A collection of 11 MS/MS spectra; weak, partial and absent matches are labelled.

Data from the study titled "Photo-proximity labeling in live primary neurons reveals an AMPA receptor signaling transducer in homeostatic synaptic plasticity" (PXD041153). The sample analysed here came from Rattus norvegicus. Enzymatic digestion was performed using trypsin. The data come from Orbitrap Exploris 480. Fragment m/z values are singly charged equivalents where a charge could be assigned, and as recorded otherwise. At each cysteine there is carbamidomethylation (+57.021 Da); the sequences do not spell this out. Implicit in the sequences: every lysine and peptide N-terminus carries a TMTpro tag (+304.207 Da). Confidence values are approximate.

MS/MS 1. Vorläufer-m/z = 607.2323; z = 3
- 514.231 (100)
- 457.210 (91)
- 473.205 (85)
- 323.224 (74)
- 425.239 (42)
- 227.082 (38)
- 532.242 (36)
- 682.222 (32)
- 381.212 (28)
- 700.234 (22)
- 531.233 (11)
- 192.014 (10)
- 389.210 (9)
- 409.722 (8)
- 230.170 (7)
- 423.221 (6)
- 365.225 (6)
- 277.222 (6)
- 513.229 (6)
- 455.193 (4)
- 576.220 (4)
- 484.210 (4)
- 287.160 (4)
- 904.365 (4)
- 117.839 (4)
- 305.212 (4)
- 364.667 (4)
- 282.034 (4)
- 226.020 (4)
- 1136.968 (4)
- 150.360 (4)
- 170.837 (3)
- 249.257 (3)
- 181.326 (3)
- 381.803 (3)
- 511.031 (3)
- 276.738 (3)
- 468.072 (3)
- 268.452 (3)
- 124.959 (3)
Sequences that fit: unidentified

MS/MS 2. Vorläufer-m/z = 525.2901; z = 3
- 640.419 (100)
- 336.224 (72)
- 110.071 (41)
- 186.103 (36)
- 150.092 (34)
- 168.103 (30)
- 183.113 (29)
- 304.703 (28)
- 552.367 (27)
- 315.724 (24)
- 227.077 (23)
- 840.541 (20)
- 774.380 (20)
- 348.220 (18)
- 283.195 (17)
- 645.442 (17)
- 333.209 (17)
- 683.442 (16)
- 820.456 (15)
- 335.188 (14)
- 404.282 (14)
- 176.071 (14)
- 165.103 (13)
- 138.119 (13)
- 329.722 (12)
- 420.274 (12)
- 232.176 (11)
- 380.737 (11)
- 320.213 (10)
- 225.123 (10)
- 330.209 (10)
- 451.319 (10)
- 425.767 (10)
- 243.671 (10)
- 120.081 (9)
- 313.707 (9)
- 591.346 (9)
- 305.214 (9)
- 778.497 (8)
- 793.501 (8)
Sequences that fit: no confident match

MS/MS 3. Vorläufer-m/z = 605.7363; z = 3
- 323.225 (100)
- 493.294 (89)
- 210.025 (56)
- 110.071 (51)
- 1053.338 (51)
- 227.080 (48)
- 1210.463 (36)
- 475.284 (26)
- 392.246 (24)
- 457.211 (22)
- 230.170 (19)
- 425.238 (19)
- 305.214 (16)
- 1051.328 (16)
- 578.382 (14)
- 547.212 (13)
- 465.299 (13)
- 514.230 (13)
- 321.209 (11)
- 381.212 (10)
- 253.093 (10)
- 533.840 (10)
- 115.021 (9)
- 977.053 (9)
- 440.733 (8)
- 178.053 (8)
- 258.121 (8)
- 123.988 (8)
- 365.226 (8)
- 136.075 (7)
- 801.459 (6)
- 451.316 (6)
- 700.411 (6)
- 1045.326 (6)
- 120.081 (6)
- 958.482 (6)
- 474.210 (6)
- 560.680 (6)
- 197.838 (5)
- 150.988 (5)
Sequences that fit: no confident match

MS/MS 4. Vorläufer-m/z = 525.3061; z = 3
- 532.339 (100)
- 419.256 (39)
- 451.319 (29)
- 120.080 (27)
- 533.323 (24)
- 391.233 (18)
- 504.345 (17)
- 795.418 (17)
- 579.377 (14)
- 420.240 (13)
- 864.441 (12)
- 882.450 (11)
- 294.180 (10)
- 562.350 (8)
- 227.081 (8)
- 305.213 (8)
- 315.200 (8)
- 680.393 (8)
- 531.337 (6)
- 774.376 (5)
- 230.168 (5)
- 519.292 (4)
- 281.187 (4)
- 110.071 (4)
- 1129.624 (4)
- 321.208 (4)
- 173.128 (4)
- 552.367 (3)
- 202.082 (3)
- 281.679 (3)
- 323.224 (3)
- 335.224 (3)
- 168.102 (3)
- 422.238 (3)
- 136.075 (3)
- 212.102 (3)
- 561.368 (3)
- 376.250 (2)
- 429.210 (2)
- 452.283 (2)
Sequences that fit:
#1 DIFDSLQK - very strong
Assignments: 451.319 is y1 +K, 579.377 is y2 +Q, 420.240 is b1 +D, 533.323 is b2 +I, 680.393 is b3 +F, 795.418 is b4 +D, 882.450 is b5 +S, 561.368 is y2-H2O, 562.350 is y2-NH3, 281.679 is y2-NH3++, 864.441 is b5-H2O, 120.080 is immonium F, 305.213 is intact tag

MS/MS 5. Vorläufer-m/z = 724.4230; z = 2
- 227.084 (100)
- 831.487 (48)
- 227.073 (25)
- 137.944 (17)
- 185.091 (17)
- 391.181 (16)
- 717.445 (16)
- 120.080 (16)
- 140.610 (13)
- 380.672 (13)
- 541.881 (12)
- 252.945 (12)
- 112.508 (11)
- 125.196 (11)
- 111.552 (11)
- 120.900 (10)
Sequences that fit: no reliable match

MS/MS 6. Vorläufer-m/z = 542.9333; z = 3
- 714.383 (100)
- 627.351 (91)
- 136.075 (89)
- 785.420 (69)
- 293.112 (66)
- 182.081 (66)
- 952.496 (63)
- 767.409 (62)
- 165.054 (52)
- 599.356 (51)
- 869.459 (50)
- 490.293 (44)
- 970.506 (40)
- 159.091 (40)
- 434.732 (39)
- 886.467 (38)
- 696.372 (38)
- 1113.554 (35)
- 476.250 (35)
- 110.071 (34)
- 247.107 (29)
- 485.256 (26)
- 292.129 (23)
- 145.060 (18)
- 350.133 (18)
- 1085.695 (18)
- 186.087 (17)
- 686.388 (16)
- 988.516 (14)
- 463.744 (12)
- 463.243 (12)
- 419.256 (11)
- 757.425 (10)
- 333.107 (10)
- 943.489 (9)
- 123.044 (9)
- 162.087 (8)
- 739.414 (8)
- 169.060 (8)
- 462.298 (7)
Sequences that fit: no peptide assigned

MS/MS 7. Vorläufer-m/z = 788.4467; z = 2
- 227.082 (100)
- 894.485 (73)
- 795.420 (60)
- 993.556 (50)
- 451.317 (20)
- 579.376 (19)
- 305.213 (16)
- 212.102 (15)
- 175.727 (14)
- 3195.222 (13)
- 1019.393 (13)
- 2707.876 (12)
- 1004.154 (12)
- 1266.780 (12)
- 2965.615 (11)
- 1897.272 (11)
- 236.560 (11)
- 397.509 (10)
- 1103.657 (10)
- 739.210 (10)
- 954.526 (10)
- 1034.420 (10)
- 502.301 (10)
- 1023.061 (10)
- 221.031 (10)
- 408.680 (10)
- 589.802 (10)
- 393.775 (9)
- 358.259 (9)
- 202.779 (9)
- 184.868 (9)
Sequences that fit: unknown

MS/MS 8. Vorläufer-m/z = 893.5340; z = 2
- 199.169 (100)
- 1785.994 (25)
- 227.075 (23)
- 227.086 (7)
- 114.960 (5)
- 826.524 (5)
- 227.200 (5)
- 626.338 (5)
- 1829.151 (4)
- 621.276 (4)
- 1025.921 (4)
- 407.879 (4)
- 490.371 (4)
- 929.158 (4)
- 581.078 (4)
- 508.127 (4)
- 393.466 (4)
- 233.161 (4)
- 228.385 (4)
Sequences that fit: unassigned

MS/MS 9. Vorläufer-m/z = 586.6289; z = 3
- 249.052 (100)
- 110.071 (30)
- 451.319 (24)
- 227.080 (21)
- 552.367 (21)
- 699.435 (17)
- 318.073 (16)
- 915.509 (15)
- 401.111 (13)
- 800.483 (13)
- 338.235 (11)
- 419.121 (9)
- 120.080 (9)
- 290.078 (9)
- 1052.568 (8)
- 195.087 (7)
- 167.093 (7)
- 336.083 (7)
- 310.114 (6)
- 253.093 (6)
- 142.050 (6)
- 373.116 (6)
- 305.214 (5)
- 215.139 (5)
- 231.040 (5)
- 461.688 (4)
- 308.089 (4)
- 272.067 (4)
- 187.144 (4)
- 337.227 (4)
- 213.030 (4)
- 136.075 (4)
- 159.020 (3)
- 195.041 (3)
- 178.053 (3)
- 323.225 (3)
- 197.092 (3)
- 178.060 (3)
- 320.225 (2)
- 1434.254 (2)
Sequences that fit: no confident match

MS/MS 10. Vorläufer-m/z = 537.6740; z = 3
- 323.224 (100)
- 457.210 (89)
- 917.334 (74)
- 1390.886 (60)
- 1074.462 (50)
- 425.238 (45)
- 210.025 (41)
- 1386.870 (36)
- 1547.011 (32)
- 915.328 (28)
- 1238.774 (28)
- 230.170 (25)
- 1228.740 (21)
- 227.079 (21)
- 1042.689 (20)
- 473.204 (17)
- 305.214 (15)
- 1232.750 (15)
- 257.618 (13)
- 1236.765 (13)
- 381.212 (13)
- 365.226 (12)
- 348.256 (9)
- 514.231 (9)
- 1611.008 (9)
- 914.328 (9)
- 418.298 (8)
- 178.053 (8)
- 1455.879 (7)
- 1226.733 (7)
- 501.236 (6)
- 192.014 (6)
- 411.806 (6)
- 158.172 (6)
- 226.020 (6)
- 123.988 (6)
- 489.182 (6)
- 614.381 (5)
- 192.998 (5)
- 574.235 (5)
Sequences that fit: unassigned

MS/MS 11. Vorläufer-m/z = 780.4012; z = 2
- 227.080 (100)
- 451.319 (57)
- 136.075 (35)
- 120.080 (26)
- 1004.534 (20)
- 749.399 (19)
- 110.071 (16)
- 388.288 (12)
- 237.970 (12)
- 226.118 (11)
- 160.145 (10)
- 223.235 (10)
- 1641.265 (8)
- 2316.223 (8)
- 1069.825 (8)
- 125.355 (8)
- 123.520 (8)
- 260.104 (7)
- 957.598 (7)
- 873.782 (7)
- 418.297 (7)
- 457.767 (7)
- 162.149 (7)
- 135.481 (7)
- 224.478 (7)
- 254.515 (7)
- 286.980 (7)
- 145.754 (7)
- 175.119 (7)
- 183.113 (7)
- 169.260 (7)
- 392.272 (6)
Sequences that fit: unassigned